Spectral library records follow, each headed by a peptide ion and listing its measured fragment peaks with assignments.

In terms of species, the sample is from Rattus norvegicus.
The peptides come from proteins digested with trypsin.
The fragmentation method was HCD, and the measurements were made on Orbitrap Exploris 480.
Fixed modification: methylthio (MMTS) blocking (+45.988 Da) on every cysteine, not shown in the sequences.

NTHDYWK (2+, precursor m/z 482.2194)
110.071 725 [imm. H], 129.102 816 [y1-H2O], 130.086 585 [y1-NH3], 136.076 85 [imm. Y], 143.082 230, 143.118 141, 145.061 80, 147.113 1000 [y1], 159.092 409 [imm. W], 171.076 226,
188.103 491 [a2], 195.087 274, 216.098 253 [b2], 227.594 114, 239.113 146 [TH internal], 241.592 103, 248.161 150, 253.093 179 [HD internal], 256.106 214, 282.119 152,
290.616 147, 304.615 207, 309.131 92, 333.191 244 [y2], 374.674 957 [y5++], 384.134 95, 385.218 177, 395.170 162, 408.178 650, 416.156 122 [HDY internal],
421.185 476, 425.198 577 [y6++], 430.192 216, 434.175 136, 442.686 120, 443.182 330, 451.158 112 [b4-NH3], 464.702 137, 465.193 216, 468.183 346 [b4],
473.213 463 [precursor-H2O++], 473.709 925 [precursor-NH3++], 485.187 86, 496.258 279 [y3], 500.188 365, 501.185 93, 516.258 211, 539.199 91, 603.245 187, 611.282 510 [y4],
613.266 99, 614.220 156 [b5-NH3], 631.276 652, 632.270 210, 665.242 105, 683.249 226, 744.370 94, 748.337 850 [y5], 789.331 119 [a6], 799.327 88,
801.399 255, 817.334 106 [b6], 849.401 126, 859.375 81
Chance of being right: 99%

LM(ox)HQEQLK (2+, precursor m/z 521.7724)
110.071 198 [imm. H], 129.102 249 [y1-H2O], 130.086 140 [y1-NH3], 147.113 344 [y1], 169.133 117, 180.102 682, 197.128 202 [b2-CH4SO], 221.103 46, 244.100 65, 258.108 25 [QE internal],
260.198 134 [y2], 261.126 135 [b2], 266.125 75 [HQ internal], 285.100 43 [M(ox)H internal], 334.188 104 [b3-CH4SO], 336.661 38, 370.246 27 [y3-H2O], 371.231 33 [y3-NH3], 377.156 22 [HQE-H2O internal], 383.661 24 [b6-NH3++],
388.255 54 [y3], 391.712 887 [y6++], 395.166 40 [HQE internal], 398.186 74 [b3], 419.719 28, 420.223 33, 423.711 26, 424.718 59, 426.204 23, 433.229 324 [y7-CH4SO++],
446.217 23, 448.231 33, 456.716 36 [y7-NH3++], 462.246 41 [b4-CH4SO], 465.228 390 [y7++], 472.253 131, 480.768 39, 481.262 88, 489.772 856 [precursor-CH4SO++], 499.282 32 [y4-H2O],
512.771 30 [precursor-H2O++], 513.263 63 [precursor-NH3++], 517.299 173 [y4], 526.247 37 [b4], 591.289 38 [b5-CH4SO], 608.318 36, 627.344 47 [y5-H2O], 628.333 112 [y5-NH3], 636.309 92, 645.356 323 [y5],
655.292 58 [b5], 670.258 26, 672.313 42, 719.350 98 [b6-CH4SO], 747.378 34, 764.403 37 [y6-H2O], 765.392 45 [y6-NH3], 782.415 1000 [y6], 784.361 57, 832.429 53 [b7-CH4SO],
865.448 70 [y7-CH4SO], 868.440 30 [a7], 896.432 55 [b7], 929.451 36 [y7]
Chance of being right: 99%